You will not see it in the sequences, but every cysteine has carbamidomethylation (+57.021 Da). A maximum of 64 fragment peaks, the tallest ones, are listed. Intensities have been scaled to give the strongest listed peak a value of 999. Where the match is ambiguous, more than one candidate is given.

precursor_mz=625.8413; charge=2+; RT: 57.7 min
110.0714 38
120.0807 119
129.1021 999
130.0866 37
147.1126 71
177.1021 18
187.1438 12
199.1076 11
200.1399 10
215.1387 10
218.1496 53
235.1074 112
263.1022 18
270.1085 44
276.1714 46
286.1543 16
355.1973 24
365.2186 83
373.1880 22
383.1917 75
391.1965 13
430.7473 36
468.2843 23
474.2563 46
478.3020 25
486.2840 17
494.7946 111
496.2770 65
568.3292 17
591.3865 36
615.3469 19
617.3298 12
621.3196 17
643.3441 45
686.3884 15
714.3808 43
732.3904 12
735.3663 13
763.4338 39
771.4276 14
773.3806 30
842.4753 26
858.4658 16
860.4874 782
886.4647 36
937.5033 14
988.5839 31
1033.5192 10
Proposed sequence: DFKPGDLIFAK (0.99)
PTMs: none
Calculated monoisotopic mass: 1249.6707 Da
Precursor error: -2.1 ppm
Cleavages seen: 9 of 10
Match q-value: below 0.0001
Precursor neutral mass: 1249.668 Da
Residues the ladder does not order: G5-D6
Fragment matches:
120.0807,imm F
129.1021,y1-H2O
130.0866,y1-NH3
147.1126,y1
200.1399,y2-H2O
218.1496,y2
235.1074,a2
263.1022,b2
270.1085,internal-PGD
276.1714,internal-FK
365.2186,y3
373.1880,b3-H2O
383.1917,internal-PGDL
391.1965,b3
430.7473,y8^2+
478.3020,y4
486.2840,y9-NH3^2+
494.7946,y9^2+
496.2770,internal-PGDLI
568.3292,y10^2+
591.3865,y5
617.3298,precursor-NH3^2+
643.3441,internal-PGDLIF
763.4338,y7
773.3806,b7
842.4753,y8-H2O
858.4658,a8
860.4874,y8
886.4647,b8
988.5839,y9

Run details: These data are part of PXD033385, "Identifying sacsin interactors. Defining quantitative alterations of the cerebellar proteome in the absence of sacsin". Species in the dataset: Homo sapiens and Mus musculus. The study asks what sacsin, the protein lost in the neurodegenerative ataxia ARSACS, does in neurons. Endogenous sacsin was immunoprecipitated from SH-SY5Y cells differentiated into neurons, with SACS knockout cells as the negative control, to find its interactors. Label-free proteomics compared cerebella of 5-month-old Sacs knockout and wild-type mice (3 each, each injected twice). Conditions of this sample: strain: C57BL/6; material: cerebellum; genotype: wild type; extract: whole tissue lysate (8 M urea); method: Orbitrap Exploris 480. Proteins were proteolysed with trypsin. Fragmentation: HCD.